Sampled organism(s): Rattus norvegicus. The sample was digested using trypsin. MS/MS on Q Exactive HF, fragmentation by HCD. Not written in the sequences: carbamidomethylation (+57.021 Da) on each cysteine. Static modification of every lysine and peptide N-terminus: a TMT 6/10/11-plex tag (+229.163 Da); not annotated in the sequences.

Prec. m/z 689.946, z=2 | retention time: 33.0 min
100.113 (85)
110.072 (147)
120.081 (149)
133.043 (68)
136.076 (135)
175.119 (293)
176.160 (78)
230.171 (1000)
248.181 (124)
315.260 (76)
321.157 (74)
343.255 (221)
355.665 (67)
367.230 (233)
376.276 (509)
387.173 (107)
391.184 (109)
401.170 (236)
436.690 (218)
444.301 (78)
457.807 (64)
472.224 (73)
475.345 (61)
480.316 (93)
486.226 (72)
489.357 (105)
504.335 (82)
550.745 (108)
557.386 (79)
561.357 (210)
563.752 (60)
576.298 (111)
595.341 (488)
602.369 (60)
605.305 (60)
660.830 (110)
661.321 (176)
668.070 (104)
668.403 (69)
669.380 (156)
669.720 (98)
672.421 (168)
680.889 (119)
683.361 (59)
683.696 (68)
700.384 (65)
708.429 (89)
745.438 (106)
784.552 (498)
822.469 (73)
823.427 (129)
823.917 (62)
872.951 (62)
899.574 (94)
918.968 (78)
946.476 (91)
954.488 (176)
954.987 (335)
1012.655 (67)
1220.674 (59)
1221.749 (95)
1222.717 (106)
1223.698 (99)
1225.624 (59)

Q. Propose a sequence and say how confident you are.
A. HIDPVVLK, very high

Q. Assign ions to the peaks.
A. 110.072 H immonium; 230.171 intact tag; 367.230 b1; 376.276 y1; 480.316 b2; 489.357 y2; 595.341 b3; 784.552 y5; 899.574 y6; 1012.655 y7

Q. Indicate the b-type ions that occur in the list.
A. b1, b2 and b3.

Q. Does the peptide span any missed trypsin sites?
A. Zero missed sites.

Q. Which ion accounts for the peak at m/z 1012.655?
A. m/z 1012.655 corresponds to y7, i.e. the last 7 residues (IDPVVLK), charge 1+.

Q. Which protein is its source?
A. COMM domain-containing protein 3 (Commd3, Q6P9U3), residues 53 to 60.